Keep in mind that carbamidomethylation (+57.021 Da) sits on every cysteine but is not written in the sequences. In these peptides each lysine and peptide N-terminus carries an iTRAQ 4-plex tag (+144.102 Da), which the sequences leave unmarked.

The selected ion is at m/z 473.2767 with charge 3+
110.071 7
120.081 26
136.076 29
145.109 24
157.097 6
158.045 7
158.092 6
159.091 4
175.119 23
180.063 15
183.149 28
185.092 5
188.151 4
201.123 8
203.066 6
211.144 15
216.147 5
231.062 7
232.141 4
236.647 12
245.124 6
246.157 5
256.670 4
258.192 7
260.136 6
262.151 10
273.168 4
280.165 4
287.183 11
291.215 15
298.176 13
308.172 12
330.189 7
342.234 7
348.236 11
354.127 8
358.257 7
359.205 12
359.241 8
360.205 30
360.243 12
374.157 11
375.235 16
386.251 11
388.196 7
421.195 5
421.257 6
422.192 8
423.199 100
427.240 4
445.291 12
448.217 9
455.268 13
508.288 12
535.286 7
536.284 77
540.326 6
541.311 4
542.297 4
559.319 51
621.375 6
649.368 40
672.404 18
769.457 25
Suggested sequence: YDILPLSPLSR
Assignment confidence: 99%
Next best: none in contention
PTMs: only the fixed ones; Molecular formula: C63[13C]3H108N15[15N]O18; Precursor error: -1.1 ppm; Matched intensity: 62%; Protein: CTD nuclear envelope phosphatase 1 (Ctdnep1, Q3TP92); Protein positions: 43-53; Protein's organism: Mus musculus; Observed mass: 1416.808 Da; Residues the ladder does not order: none
Assigned peaks: b2 at 423.20, b3 at 536.28, y5 at 559.32, b4 at 649.37, Y immonium at 136.08, internal LP-CO at 183.15, y7 at 769.46, tag ion at 145.11, y1 at 175.12, y6 at 672.40, y3 at 375.24, internal LP at 211.14, internal PLS at 298.18, b1 at 308.17, a3 at 508.29, y4²⁺ at 236.65, y2 at 262.15, internal LS at 201.12, y2-NH3 at 245.12, a4 at 621.38, internal SP-CO at 157.10, y1-NH3 at 158.09, internal SP at 185.09, y5-NH3 at 542.30, y5²⁺ at 280.17, y5-H2O at 541.31

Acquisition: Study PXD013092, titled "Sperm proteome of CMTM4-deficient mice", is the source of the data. This sample is of Mus musculus origin. Enzyme: trypsin. Mass spectrometer: Q Exactive.